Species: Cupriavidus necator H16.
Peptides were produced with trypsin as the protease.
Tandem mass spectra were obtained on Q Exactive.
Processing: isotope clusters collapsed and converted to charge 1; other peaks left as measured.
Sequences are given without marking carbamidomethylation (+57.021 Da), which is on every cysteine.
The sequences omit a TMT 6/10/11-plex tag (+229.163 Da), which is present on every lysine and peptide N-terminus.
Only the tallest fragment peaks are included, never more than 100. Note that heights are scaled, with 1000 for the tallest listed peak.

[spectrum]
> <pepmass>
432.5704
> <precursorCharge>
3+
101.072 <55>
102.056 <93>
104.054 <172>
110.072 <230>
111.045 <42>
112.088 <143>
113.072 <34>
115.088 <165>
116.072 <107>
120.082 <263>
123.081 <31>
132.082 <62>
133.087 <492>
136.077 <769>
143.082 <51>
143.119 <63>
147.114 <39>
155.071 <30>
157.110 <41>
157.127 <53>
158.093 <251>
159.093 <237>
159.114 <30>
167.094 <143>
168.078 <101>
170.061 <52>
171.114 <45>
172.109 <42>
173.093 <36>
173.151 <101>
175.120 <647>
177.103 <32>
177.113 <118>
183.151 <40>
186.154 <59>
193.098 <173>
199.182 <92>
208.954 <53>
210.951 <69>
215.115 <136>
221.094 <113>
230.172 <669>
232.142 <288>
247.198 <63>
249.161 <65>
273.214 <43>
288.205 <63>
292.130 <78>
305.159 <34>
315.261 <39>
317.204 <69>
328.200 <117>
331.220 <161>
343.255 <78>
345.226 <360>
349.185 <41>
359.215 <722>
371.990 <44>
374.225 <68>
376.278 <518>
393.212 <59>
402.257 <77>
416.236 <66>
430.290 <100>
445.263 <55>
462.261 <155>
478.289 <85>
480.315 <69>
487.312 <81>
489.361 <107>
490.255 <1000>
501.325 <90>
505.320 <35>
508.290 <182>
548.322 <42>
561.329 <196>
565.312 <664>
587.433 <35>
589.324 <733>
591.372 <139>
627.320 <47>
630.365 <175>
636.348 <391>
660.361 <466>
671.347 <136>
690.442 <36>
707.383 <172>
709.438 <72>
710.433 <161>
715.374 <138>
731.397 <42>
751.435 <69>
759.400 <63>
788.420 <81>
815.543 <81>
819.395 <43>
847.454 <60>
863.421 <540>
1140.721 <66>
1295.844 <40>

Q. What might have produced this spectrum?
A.
1. EMVAAGYLGR	secure

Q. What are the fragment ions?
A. 490.255 b2, 136.077 imm(Y), 589.324 b3, 359.215 b1, 230.172 whole tag, 565.312 y5, 175.120 y1, 660.361 b4, 636.348 y6, 345.226 y3, 232.142 y2, 158.093 y1-NH3, 561.329 a3, 508.290 y4, 193.098 GY-CO internal, 104.054 imm(M), 707.383 y7, 115.088 AA-CO internal, 331.220 a1, 462.261 a2, 112.088 imm(R-NH3), 215.115 y2-NH3, 328.200 y3-NH3, 221.094 GY internal, 102.056 imm(E), 788.420 b6, 292.130 AGY internal, 143.119 VA-CO internal, 143.082 AA internal, 171.114 VA internal, 731.397 b5, 157.110 y1-H2O